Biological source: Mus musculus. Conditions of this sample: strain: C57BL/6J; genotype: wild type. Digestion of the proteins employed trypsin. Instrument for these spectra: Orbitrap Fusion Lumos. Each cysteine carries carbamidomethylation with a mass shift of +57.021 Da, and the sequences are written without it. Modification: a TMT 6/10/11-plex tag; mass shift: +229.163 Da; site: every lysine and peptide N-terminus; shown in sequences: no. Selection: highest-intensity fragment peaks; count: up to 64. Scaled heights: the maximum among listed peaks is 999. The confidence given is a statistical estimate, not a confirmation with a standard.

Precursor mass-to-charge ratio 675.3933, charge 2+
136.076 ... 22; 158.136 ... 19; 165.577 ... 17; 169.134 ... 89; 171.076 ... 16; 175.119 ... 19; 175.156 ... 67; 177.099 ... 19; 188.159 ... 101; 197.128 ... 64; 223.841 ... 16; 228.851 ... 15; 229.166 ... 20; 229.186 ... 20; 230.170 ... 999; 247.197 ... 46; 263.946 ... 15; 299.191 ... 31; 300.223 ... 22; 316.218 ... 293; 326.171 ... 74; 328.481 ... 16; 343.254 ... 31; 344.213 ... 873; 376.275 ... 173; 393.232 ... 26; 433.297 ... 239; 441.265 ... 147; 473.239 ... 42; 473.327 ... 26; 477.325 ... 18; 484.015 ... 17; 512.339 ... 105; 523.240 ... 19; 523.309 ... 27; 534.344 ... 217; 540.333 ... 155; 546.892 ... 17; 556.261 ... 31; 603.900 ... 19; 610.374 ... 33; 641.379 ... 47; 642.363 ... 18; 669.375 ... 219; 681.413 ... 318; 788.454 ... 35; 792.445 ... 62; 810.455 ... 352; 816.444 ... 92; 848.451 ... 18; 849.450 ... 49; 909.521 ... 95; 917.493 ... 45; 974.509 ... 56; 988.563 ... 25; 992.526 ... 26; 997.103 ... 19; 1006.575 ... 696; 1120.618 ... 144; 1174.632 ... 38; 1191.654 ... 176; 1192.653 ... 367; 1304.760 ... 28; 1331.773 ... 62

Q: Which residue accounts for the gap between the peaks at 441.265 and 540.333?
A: Gap: 99.068 | Match: valine (V) | Residue mass: 99.068

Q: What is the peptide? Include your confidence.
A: NPVEFTGK (99%)

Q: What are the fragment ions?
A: {"y1": 376.275, "y2": 433.297, "y3": 534.344, "y4": 681.413, "y5": 810.455, "y6": 909.521, "y7": 1006.575, "b1": 344.213, "b2": 441.265, "b3": 540.333, "b4": 669.375, "b5": 816.444, "b6": 917.493, "b7": 974.509, "y5-H2O": 792.445, "y7-H2O": 988.563, "b3-NH3": 523.309, "a1": 316.218, "a3": 512.339, "a4": 641.379, "a5": 788.454, "PV-CO internal": 169.134, "PV internal": 197.128, "PVE internal": 326.171, "PVEF internal": 473.239, "intact tag": 230.170}

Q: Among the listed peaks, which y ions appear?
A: y1, y2, y3, y4, y5, y6 and y7.

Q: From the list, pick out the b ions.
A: b1, b2, b3, b4, b5, b6 and b7.

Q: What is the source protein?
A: Flavin-containing monooxygenase 5 (Fmo5, P97872), residues 179 to 186.